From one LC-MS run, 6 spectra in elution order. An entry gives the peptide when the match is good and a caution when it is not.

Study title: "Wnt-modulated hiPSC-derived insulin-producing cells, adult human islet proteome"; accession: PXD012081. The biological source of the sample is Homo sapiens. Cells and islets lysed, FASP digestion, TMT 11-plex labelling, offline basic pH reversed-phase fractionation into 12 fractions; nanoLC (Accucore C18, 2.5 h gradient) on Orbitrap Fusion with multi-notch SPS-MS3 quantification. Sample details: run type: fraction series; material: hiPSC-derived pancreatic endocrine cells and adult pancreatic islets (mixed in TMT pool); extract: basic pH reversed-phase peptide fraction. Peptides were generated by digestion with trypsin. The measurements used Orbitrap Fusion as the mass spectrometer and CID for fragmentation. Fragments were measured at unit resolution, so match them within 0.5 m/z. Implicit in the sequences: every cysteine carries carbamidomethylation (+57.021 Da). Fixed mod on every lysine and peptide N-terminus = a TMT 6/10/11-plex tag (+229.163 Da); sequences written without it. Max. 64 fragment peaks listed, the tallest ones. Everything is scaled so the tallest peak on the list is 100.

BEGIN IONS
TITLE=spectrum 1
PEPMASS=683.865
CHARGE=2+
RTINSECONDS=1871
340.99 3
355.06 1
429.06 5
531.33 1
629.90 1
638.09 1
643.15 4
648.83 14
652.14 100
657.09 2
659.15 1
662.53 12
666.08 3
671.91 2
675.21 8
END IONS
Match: TAEQVM(+15.99)ISSR (tentative, 60%)
Identified fragments: none

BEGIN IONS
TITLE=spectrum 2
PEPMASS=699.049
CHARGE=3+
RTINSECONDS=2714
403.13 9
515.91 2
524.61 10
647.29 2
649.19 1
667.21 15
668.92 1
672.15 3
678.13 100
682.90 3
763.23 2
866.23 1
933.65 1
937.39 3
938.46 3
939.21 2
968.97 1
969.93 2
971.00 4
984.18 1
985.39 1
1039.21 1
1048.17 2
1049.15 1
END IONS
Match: AM(+15.99)AEDLGDQDKAK (fairly confident, 90%)
Source protein: RNA polymerase-associated protein RTF1 homolog (RTF1, Q92541)
Protein positions: 521-533
Identified fragments: 667.21 y8++; 524.61 b8++; 403.13 y3++; 763.23 b5+

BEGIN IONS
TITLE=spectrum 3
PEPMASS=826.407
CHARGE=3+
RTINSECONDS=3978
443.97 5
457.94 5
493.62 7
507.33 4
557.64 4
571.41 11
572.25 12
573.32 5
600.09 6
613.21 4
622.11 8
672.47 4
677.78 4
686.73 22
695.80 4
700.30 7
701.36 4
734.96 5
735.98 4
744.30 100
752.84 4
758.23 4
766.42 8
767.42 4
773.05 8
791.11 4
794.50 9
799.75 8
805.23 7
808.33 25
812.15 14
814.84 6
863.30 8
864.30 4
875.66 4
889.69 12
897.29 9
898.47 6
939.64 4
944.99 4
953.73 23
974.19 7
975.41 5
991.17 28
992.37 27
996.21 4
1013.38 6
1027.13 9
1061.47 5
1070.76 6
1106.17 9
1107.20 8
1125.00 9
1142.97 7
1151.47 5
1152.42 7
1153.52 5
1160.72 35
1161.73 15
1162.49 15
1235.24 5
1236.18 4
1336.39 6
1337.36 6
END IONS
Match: TQRPAMVQTEDQYQFSYR (confident, 99%)
Source protein: Receptor-type tyrosine-protein phosphatase delta (PTPRD, P23468)
Protein positions: 1881-1898
Identified fragments: 744.30 b11++; 991.17 y7+; 808.33 b12++; 953.73 b14++; 686.73 b10++; 572.25 y4+; 889.69 b13++; 571.41 b8++; 1027.13 b15++; 897.29 b6-NH3+; 1106.17 y8+; 766.42 b5-NH3+; 622.11 b9++; 863.30 y6+; 700.30 y5+; 1337.36 y10+ 13C; 1013.38 b7+; 898.47 b6-NH3+ 13C; 1336.39 y10+; 1235.24 y9+; 573.32 y4+ 13C; 1236.18 y9+ 13C; 767.42 b5-NH3+ 13C; 864.30 y6+ 13C; 701.36 y5+ 13C

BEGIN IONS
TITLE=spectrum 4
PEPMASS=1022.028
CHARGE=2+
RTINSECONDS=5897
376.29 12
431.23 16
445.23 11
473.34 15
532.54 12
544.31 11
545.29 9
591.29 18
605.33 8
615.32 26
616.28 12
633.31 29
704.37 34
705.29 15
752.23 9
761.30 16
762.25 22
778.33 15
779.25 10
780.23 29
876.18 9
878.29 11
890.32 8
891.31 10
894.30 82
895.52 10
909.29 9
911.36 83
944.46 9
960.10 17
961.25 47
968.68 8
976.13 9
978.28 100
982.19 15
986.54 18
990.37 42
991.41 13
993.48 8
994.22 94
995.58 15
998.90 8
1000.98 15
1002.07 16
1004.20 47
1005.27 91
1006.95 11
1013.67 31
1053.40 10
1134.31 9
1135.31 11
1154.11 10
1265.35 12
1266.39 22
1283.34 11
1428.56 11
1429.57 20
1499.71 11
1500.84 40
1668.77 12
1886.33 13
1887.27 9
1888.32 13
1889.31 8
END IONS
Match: NSIAYMDEETGNLK (fairly confident, 90%)
Source protein: Collagen alpha-2(I) chain (COL1A2, P08123)
Protein positions: 1274-1287
Identified fragments: 633.31 y9++; 615.32 b4+; 431.23 b2+; 761.30 y5+ or b5-NH3+; 778.33 b5+; 376.29 y1+; 616.28 b4+ 13C; 1265.35 y9+ or b9-NH3+; 1499.71 y11+; 544.31 b3+; 1428.56 y10+; 779.25 b5+ 13C; 891.31 b6-H2O+; 1134.31 y8+; 909.29 b6+; 890.32 y6+

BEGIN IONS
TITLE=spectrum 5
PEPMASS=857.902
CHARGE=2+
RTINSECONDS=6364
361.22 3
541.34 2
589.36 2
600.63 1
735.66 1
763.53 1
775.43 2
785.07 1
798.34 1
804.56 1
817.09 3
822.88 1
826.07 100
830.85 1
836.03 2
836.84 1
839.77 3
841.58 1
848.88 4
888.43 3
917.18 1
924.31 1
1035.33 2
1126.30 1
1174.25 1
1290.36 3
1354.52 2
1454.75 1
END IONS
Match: ETEWLFGM(+15.99)DEGR (fairly confident, 90%)
Source protein: eEF1A lysine and N-terminal methyltransferase (METTL13, Q8N6R0)
Protein positions: 310-321
Identified fragments: 848.88 prec-H2O++; 888.43 b5+; 361.22 y3+; 589.36 b3+; 1354.52 b9+; 1035.33 b6+

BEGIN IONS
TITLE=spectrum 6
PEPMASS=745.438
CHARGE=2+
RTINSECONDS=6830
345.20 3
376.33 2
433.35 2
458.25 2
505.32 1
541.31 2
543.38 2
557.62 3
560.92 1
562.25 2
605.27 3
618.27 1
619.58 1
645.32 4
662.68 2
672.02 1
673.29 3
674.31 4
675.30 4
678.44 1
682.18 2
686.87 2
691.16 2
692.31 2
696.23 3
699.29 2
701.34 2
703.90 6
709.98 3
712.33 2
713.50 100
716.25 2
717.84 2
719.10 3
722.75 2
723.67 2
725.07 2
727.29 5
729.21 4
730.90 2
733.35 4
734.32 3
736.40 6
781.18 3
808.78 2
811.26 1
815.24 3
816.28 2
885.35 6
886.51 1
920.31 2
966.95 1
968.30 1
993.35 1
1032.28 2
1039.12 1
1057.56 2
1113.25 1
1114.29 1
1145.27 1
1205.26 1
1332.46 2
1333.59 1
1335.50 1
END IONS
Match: DLM(+15.99)PLLEGK (fairly confident, 90%)
Source protein: Steryl-sulfatase (STS, P08842)
Protein positions: 425-433
Identified fragments: 736.40 prec-H2O++; 885.35 y6+; 674.31 a4+; 605.27 b3+; 345.20 b1+; 815.24 b5+; 433.35 y2+; 376.33 y1+; 458.25 b2+; 886.51 y6+ 13C